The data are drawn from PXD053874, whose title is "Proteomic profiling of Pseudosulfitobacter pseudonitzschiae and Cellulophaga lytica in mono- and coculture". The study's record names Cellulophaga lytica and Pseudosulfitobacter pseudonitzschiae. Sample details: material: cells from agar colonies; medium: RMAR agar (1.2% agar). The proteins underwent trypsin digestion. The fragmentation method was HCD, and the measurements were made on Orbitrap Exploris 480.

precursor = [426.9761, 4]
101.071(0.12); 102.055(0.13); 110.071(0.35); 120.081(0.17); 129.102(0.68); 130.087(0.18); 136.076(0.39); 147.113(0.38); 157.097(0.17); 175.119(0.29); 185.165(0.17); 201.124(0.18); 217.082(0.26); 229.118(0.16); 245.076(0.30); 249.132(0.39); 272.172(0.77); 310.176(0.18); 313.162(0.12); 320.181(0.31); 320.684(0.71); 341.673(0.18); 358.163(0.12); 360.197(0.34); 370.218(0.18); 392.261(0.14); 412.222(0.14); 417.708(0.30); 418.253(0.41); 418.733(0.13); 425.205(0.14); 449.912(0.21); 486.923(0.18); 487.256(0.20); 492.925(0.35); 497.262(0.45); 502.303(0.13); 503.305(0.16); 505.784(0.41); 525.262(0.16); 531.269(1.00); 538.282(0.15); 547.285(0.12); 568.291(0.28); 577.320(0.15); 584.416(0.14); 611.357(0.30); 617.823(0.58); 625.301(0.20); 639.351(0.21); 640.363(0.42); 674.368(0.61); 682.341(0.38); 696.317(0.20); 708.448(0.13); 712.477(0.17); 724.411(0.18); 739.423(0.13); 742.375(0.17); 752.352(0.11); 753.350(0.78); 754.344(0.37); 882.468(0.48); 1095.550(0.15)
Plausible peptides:
1. IDEIVREPAGGAHANR 99%
Mods: none | Molecular formula: C71H117N25O24 | Calculated mass: 1703.8703 Da | Error: +2.9 ppm | Cleavages seen: 10 of 15 | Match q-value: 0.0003 | Organism: Cellulophaga lytica | Precursor neutral mass: 1703.875 Da | Termini: one end was not made by the enzyme
Ion assignments: y15^3+ at 531.27; y13^2+ at 674.37; y12^2+ at 617.82; y4 at 497.26; y4^2+ at 249.13; y7 at 682.34; imm H at 110.07; y14^3+ at 492.93; y3 at 360.20; y1 at 175.12; y5 at 568.29; y13^3+ at 449.91; a2 at 201.12; y7^2+ at 341.67; b2 at 229.12; y12^3+ at 412.22; imm E at 102.06; y6^2+ at 313.16; b3 at 358.16